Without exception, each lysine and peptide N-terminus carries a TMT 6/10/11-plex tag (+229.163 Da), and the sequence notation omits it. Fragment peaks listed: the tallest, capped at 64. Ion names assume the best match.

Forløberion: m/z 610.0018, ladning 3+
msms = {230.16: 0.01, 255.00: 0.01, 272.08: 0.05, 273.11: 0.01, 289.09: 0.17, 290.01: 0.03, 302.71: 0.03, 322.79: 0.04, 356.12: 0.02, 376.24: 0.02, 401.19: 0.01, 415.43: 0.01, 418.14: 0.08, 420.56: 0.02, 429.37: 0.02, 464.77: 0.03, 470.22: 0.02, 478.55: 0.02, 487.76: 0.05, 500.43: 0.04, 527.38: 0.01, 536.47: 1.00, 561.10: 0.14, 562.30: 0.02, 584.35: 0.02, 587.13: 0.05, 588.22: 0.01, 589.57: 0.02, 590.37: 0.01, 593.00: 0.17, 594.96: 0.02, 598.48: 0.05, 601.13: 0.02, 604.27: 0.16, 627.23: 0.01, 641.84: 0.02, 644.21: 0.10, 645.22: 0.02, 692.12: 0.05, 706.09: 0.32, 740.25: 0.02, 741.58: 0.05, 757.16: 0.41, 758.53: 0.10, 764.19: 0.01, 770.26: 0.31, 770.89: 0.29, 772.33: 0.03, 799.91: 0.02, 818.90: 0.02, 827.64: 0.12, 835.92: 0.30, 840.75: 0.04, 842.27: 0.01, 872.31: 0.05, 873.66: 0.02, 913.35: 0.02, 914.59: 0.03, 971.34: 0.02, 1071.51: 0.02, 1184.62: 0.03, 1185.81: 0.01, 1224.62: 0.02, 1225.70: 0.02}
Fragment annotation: {"289.09": "y2 +NR", "418.14": "y3 +E", "644.21": "y5 +PE", "322.79": "y5^2+", "757.16": "y6 +L", "872.31": "y7 +D", "971.34": "y8 +V", "604.27": "b3 +AFR", "302.71": "b3^2+", "758.53": "b5 +PG", "1071.51": "b8 +VVD", "536.47": "b8^2+", "1184.62": "b9 +L", "593.00": "b9^2+", "706.09": "b11^2+ +PE", "770.26": "b12^2+ +E", "827.64": "b13^2+ +N", "272.08": "y2-17", "645.22": "y5 M+1", "1185.81": "b9 M+1"}
Possible peptides:
#1 AFRPGVVDLPEENR [0.99]
PTMs: only the fixed ones; Monoisotopic mass: 1826.9842 Da; Precursor mass error: -0.3 ppm; Matched intensity: 66%; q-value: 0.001; Protein match: Double-strand-break repair protein rad21 homolog (RAD21, O60216); Position in protein: 88-101; Taxon: Homo sapiens; Termini: one end was not made by the enzyme; Order taken from the database: A1-R3, P4-G5, P10-E11

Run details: Organism: Homo sapiens. Conditions of this sample: material: nuclear lysate; extract: streptavidin enrichment of biotin-tagged chromatin proteins. The protein sample was treated with trypsin for digestion. Precursors were fragmented using CID; instrument: LTQ Orbitrap. The fragment scans are low resolution (about ±0.5 m/z).